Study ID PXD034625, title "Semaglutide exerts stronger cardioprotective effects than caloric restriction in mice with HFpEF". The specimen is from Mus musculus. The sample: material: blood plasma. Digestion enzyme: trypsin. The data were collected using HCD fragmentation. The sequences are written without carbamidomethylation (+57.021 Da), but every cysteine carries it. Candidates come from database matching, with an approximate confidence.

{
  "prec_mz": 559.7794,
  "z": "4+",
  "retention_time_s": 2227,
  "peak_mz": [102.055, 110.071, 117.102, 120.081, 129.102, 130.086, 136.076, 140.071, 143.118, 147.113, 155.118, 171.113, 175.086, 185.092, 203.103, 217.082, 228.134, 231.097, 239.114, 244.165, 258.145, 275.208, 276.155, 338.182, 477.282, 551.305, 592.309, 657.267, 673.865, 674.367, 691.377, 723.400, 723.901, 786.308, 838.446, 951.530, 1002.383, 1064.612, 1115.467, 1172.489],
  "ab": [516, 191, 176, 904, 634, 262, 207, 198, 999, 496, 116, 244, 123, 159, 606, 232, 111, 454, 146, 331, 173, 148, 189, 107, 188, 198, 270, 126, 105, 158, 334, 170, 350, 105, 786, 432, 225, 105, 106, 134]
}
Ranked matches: {"AVTHVGM(ox)DESEIIFVDW(ox)KK": "80%", "AVTH(ox)VGMDESEIIFVDW(ox)KK": "10%"}
Observed mass: 2235.088 Da
Assigned peaks for the leading candidate: 102.055: E immonium, 110.071: H immonium, 120.081: F immonium, 129.102: y1-H2O, 130.086: y1-NH3, 143.118: a2, 147.113: y1, 171.113: b2, 217.082: internal ES, 239.114: internal TH, 244.165: a3, 275.208: y2, 338.182: internal VTH, 477.282: y3, 592.309: y4, 691.377: y5, 838.446: y6, 951.530: y7, 1064.612: y8, 1172.489: b11